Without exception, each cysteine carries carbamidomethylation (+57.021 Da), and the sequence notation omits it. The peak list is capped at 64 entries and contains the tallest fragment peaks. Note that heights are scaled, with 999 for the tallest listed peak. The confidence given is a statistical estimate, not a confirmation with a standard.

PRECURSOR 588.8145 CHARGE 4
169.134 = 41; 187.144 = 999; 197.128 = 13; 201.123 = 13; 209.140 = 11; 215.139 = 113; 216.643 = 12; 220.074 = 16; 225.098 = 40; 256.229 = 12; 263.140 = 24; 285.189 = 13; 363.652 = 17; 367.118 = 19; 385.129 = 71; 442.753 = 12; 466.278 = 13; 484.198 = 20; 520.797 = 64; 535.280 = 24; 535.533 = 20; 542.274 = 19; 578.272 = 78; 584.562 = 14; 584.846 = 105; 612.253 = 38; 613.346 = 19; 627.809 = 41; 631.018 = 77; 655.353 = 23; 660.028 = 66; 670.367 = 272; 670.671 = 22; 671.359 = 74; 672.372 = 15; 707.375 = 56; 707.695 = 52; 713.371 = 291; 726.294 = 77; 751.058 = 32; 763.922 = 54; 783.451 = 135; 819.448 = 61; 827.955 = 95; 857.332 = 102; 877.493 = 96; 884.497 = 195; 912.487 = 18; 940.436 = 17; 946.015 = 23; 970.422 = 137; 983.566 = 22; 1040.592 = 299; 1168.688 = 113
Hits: {"TICSHVQNMIKGVTLGFRYK": "confident, 99%"}
Modified residues: only the fixed ones
Theoretical neutral mass: 2351.2242 Da
Intensity explained: 79%
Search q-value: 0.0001
Taxon: Mus musculus
Measured neutral mass: 2351.229 Da
Fragment ions:
169.134 = 41 "?"; 187.144 = 999 "a2+"; 197.128 = 13 "b2-H2O+"; 201.123 = 13 "VT internal"; 209.140 = 11 "?"; 215.139 = 113 "b2+"; 216.643 = 12 "?"; 220.074 = 16 "?"; 225.098 = 40 "SH internal"; 256.229 = 12 "?"; 263.140 = 24 "?"; 285.189 = 13 "KGV internal"; 363.652 = 17 "?"; 367.118 = 19 "CSH-H2O internal"; 385.129 = 71 "CSH internal"; 442.753 = 12 "y7++"; 466.278 = 13 "y3+"; 484.198 = 20 "CSHV internal"; 520.797 = 64 "y9++"; 535.280 = 24 "y18++++"; 535.533 = 20 "y18++++ isotope"; 542.274 = 19 "?"; 578.272 = 78 "?"; 584.562 = 14 "precursor-NH3++++"; 584.846 = 105 "y10++"; 612.253 = 38 "?"; 613.346 = 19 "y4+"; 627.809 = 41 "?"; 631.018 = 77 "y16+++"; 655.353 = 23 "?"; 660.028 = 66 "y17+++"; 670.367 = 272 "y5+"; 670.671 = 22 "?"; 671.359 = 74 "?"; 672.372 = 15 "?"; 707.375 = 56 "?"; 707.695 = 52 "?"; 713.371 = 291 "y18+++"; 726.294 = 77 "?"; 751.058 = 32 "y19+++"; 763.922 = 54 "y13++"; 783.451 = 135 "y6+"; 819.448 = 61 "y14-NH3++"; 827.955 = 95 "y14++"; 857.332 = 102 "?"; 877.493 = 96 "y15++"; 884.497 = 195 "y7+"; 912.487 = 18 "?"; 940.436 = 17 "b8+"; 946.015 = 23 "y16++"; 970.422 = 137 "?"; 983.566 = 22 "y8+"; 1040.592 = 299 "y9+"; 1168.688 = 113 "y10+"

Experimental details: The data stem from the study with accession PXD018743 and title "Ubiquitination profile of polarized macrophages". The material is from Mus musculus. Recorded for this sample: material: macrophages; treatment: lipopolysaccharide; extract: K-ε-GG ubiquitin remnant peptide enrichment. enzyme=trypsin. Spectra were recorded on Q Exactive using HCD fragmentation.